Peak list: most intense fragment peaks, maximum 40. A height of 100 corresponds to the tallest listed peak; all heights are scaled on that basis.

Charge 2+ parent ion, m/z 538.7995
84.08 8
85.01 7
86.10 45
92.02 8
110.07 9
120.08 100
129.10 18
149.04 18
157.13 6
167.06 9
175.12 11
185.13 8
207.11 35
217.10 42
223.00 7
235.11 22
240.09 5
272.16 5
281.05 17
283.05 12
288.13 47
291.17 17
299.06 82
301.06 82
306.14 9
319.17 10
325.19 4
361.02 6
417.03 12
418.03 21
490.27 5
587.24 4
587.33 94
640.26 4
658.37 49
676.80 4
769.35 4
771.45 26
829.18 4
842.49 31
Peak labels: {"imm(F)": 120.08, "y5": 587.33, "y6": 658.37, "b3-H2O": 288.13, "imm(L/I)": 86.10, "b2-H2O": 217.10, "a2": 207.11, "y8": 842.49, "y7": 771.45, "b2": 235.11, "y1": 175.12, "b3": 306.14, "internal AL": 185.13, "internal AL-CO": 157.13, "internal SAL": 272.16}
Leading candidate: FSALAPIMAR (0.99)
PTMs: none
Formula: C49H81N13O12S
Precursor error: -0.4 ppm
Explained intensity: 58%
Backbone bonds with an ion: 5 of 9
Residues the ladder does not order: F1-S2, P6-A9

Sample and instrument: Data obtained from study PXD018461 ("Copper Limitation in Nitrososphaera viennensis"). The sample was obtained from Nitrososphaera viennensis EN76. The sample: strain: EN76; material: cells; treatment: copper limitation (TETA chelator); time: 13 days; extract: TRIzol protein extract. Proteins were cut into peptides with trypsin. Instrument used: Q Exactive Plus. Fragment m/z values are singly charged equivalents where a charge could be assigned, and as recorded otherwise.